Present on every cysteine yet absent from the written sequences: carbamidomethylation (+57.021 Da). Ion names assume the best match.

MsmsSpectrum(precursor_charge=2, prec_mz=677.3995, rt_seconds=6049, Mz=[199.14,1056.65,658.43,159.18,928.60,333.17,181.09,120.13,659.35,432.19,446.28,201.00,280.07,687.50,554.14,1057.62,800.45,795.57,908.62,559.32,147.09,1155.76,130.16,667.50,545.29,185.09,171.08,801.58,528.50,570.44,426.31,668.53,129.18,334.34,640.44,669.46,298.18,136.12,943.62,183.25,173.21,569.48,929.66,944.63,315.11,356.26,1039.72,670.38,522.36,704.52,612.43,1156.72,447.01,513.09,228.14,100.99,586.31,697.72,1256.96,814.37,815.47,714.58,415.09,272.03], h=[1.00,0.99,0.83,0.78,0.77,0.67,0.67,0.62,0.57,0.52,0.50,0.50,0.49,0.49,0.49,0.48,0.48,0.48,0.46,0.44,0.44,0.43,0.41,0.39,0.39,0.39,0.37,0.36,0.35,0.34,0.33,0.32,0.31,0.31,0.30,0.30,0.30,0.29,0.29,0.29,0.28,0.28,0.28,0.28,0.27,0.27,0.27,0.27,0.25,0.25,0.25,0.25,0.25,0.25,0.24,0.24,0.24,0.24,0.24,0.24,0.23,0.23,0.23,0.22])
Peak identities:
y1-H2O: 129.18
y1: 147.09
W immonium: 159.18
a2: 171.08
b2-H2O: 181.09
b2: 199.14
b3: 298.18
y2-H2O: 315.11
y2: 333.17
b4: 426.31
y3: 446.28
b5: 554.14
y4: 559.32
b6: 667.50
y5: 687.50
b7: 795.57
y6: 800.45
b8: 908.62
y7: 928.60
y7+i: 929.66
y8-NH3: 1039.72
y8: 1056.65
y8+i: 1057.62
y9: 1155.76
y9+i: 1156.72
y10: 1256.96
Plausible peptides:
* PTVQQLQILWK: 99%
Chemical formula: C64H104N16O16
Monoisotopic mass: 1352.7816 Da
Mass error: +2.1 ppm
Cleavages seen: 10 of 10
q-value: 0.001
Source protein: Phospholipase A-2-activating protein (PLAA, Q9Y263)
Position in protein: 591-601
Organism: Homo sapiens

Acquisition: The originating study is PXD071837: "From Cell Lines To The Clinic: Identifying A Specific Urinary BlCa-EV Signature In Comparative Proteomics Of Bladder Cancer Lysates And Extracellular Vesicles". The sample was prepared from Homo sapiens. Proteins were subjected to digestion with trypsin. Run on Orbitrap Eclipse, fragmented with HCD. The fragment scans are low resolution (about ±0.5 m/z).